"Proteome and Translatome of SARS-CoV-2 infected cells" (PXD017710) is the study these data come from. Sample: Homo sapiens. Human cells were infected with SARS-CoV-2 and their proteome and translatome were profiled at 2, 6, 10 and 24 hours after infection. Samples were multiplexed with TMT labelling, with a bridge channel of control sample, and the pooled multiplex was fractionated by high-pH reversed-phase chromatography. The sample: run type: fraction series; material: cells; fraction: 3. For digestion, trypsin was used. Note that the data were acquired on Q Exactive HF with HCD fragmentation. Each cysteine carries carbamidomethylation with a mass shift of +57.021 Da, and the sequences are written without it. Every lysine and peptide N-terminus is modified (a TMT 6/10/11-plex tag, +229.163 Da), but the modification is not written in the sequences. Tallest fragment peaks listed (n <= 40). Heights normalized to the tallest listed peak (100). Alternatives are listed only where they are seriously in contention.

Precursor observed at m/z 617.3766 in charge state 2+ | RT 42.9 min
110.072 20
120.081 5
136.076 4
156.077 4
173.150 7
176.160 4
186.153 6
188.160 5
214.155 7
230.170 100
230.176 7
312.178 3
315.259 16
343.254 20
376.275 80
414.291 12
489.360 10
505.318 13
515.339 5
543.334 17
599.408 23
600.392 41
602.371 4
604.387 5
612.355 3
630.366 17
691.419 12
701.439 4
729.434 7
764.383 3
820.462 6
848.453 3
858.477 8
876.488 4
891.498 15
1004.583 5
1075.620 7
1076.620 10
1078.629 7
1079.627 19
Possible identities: {"LAESVEK": "99%"}
PTMs: only the fixed ones
Molecular formula: C49[13C]8H98N10[15N]2O17
Calculated monoisotopic mass: 1232.7382 Da
Bonds covered: 6 of 6
Measured neutral mass: 1232.739 Da
Marked peaks: 230.170 = intact tag | 315.259 = a1 | 343.254 = b1 | 376.275 = y1 | 414.291 = b2 | 505.318 = y2 | 515.339 = a3 | 543.334 = b3 | 602.371 = a4 | 604.387 = y3 | 612.355 = b4-H2O | 630.366 = b4 | 691.419 = y4 | 701.439 = a5 | 729.434 = b5 | 820.462 = y5 | 858.477 = b6 | 891.498 = y6